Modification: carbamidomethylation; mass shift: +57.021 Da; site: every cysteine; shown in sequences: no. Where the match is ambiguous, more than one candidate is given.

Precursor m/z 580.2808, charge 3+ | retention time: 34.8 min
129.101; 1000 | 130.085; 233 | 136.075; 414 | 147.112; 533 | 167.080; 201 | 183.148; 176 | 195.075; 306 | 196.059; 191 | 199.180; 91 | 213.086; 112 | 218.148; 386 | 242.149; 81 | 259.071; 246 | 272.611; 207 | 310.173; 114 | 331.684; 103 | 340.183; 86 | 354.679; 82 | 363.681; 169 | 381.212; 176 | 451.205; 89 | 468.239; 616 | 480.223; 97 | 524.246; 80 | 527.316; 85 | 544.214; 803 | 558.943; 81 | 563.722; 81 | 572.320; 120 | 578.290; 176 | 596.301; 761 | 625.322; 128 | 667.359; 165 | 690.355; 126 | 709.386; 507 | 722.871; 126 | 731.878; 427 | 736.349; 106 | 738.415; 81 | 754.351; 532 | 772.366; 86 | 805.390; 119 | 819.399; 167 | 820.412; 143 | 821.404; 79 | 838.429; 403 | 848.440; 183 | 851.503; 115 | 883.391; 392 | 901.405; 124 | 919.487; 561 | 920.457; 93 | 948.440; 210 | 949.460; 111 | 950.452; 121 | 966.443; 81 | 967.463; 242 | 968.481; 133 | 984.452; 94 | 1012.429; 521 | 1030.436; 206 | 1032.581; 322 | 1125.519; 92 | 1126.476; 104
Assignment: EM[Oxidation]ERPLEEIQSYAK - 99%
Modified residues: oxidation on M2; Elemental formula: C74H119N19O27S; Calculated mass: 1737.8244 Da; Precursor mass error: -2.2 ppm; Share of listed intensity explained: 71%; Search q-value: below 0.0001; From protein: Chromatin-remodeling complex ATPase chain isw-1 (isw-1, P41877); Residues whose order the peaks leave open: R4-L6
Annotation: 147.112 (y1 +K) | 218.148 (y2 +A) | 381.212 (y3 +Y) | 468.239 (y4 +S) | 596.301 (y5 +Q) | 709.386 (y6 +I) | 838.429 (y7 +E) | 967.463 (y8 +E) | 667.359 (y11^2+ +RPL) | 731.878 (y12^2+ +E) | 805.390 (y13^2+ +M[Oxidation]) | 772.366 (b6) | 901.405 (b7 +E) | 451.205 (b7^2+) | 1030.436 (b8 +E) | 129.101 (y1-18) | 130.085 (y1-17) | 578.290 (y5-18) | 820.412 (y7-18) | 821.404 (y7-17) | 949.460 (y8-18) | 950.452 (y8-17) | 722.871 (y12-18^2+) | 213.086 (b2-64) | 259.071 (b2-18) | 544.214 (b4-18) | 272.611 (b4-18^2+) | 754.351 (b6-18) | 883.391 (b7-18) | 966.443 (b8-64) | 1012.429 (b8-18) | 1125.519 (b9-18) | 558.943 (prec-64^3+) | 242.149 (internal-IQ) | 340.183 (internal-PLE) | 136.075 (immonium Y)

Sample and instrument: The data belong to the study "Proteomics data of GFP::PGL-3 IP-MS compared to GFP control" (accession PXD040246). Material from Caenorhabditis elegans was analysed. Recorded for this sample: material: embryos; treatment: heat stress (26 °C); extract: GFP-Trap immunoprecipitation. Digestion protease: trypsin. Setup: Orbitrap Exploris 480, HCD.